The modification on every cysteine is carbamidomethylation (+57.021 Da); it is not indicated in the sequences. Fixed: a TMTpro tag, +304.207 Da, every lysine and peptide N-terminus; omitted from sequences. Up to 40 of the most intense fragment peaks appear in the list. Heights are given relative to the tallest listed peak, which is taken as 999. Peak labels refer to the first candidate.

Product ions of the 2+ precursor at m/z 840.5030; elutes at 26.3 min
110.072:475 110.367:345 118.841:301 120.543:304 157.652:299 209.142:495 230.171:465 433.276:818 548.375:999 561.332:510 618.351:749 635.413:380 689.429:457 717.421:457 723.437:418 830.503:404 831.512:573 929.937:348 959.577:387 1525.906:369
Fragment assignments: {"y2+": 548.375, "y3+": 635.413, "b1+": 433.276, "b2+": 561.332, "b3+": 618.351, "b4+": 717.421, "b5+": 830.503, "a4+": 689.429, "parent-H2O++": 831.512}
First choice: QQGVLQSSPK
Assignment confidence: 99%
PTMs: only the fixed ones
Elemental formula: C61[13C]14H128N16[15N]4O22
Theoretical neutral mass: 1678.9863 Da
Matched intensity: 56%
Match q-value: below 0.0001
Protein: Phospholipid phosphatase-related protein type 4 (Plppr4, Q7TME0)
Location: 587-596
Protein's organism: Mus musculus
Neutral mass: 1678.991 Da
Stretches of unproven order: Q6-S7, P9-K10

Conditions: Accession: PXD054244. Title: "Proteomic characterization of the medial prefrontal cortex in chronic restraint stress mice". Sample source (organism): Mus musculus. Protease used: trypsin. Analysis was carried out on Orbitrap Fusion Lumos.